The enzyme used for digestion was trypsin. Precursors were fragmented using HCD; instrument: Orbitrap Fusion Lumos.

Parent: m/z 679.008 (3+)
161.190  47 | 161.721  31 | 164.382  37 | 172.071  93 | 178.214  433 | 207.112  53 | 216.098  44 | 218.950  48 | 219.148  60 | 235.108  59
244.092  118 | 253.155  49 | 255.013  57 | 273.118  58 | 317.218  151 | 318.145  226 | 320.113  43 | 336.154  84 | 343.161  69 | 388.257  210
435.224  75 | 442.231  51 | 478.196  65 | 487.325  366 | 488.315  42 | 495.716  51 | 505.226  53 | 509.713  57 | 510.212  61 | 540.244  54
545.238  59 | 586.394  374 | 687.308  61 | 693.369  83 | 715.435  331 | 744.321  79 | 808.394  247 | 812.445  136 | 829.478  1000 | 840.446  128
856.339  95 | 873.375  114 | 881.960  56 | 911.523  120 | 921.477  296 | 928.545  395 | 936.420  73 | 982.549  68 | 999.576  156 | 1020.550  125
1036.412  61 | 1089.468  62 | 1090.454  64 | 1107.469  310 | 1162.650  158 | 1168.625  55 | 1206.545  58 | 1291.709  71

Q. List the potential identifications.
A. GNTDNK[+114.0429]EYAVNEVVAGIK
Estimated confidence: 99%

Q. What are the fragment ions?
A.
ion	m/z
b2	172.07
int. YA-28	207.11
int. NT	216.10
int. YA	235.11
int. NE	244.09
b3	273.12
y3	317.22
int. VNE	343.16
y4	388.26
int. VNEV	442.23
y5	487.33
b8-18(2+)	509.71
b8-17(2+)	510.21
b9-18(2+)	545.24
y6	586.39
y7	715.44
b6	744.32
y8-17	812.45
y8	829.48
b7-17	856.34
b7	873.38
y15(2+)	881.96
y9-17	911.52
y9	928.55
y10-17	982.55
y10	999.58
b9-18	1089.47
b9-17	1090.45
b9	1107.47
y11	1162.65
b10	1206.55
y12	1291.71

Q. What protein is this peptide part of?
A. Mortality factor 4-like protein 1 (MORF4L1, Q9UBU8), residues 244 to 261.

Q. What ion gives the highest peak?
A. That's y8 at m/z 829.478, in other words the last 8 residues (NEVVAGIK), charge 1+.